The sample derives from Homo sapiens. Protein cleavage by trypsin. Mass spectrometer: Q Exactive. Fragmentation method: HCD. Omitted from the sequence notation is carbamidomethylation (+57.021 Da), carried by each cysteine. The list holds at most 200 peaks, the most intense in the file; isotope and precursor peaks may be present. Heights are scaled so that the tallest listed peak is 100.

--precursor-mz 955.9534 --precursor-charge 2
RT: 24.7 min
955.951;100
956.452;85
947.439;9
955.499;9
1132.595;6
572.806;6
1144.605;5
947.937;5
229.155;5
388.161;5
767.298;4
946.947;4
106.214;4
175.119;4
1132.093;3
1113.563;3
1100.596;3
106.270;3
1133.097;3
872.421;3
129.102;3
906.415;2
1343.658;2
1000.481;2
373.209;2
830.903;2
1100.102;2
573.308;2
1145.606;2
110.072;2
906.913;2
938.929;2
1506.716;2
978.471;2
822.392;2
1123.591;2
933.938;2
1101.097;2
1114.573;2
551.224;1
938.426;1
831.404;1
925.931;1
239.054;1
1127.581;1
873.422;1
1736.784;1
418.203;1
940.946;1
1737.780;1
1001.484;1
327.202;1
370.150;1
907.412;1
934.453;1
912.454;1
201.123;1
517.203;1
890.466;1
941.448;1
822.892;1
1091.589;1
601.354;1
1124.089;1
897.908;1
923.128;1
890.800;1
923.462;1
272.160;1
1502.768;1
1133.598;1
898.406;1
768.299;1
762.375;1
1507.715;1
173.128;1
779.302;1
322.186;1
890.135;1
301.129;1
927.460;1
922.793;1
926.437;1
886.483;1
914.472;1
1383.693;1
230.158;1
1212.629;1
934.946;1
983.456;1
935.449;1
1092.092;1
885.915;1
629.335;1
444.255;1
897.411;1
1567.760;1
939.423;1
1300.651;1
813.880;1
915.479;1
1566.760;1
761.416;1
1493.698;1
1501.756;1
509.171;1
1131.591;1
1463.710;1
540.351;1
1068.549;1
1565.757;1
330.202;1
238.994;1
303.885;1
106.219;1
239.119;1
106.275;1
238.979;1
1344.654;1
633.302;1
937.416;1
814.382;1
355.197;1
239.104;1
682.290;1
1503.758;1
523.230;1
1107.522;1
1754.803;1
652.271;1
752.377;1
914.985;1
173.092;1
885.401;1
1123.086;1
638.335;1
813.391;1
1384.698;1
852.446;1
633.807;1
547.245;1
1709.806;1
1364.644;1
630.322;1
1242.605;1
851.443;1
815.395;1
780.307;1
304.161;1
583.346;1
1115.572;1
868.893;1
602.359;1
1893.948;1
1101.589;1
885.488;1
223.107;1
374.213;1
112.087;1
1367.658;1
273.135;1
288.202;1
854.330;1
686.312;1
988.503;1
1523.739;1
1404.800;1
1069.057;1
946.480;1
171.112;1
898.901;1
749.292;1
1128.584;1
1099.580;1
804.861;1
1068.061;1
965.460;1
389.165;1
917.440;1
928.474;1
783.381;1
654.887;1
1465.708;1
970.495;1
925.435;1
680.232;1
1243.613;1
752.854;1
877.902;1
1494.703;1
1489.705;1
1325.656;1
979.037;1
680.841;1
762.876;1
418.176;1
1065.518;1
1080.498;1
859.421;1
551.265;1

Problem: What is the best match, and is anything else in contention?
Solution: SYHYTDSLLQRENER - firm, 99%

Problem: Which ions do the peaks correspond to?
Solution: 175.119 = y1, 304.161 = y2, 418.203 = y3, 547.245 = y4, 1144.605 = y9, 572.806 = y9++, 630.322 = y10++, 680.841 = y11++, 1523.739 = y12, 762.375 = y12++, 830.903 = y13++, 388.161 = b3, 551.224 = b4, 652.271 = b5, 767.298 = b6, 854.330 = b7, 1080.498 = b9, 1493.698 = b12, 1736.784 = b14, 868.893 = b14++, 813.391 = y6-H2O, 927.460 = y7-NH3, 1127.581 = y9-NH3, 1242.605 = y10-NH3, 1343.658 = y11-NH3, 1506.716 = y12-NH3, 822.392 = y13-NH3++, 370.150 = b3-H2O, 749.292 = b6-H2O, 223.107 = a2, 523.230 = a4, 1465.708 = a12, 946.947 = precursor-H2O++, 947.439 = precursor-NH3++, 955.951 = precursor++, 517.203 = internal-HYTD, 110.072 = immonium H, 112.087 = immonium R-NH3, 389.165 = b3 M+1, 573.308 = y9++ M+1, 762.876 = y12++ M+1, 768.299 = b6 M+1, 822.892 = y13-NH3++ M+1, 831.404 = y13++ M+1, 947.937 = precursor-NH3++ M+1, 956.452 = precursor++ M+1, 1128.584 = y9-NH3 M+1, 1145.606 = y9 M+1, 1243.613 = y10-NH3 M+1, 1344.654 = y11-NH3 M+1, 1494.703 = b12 M+1, 1507.715 = y12-NH3 M+1, 1737.780 = b14 M+1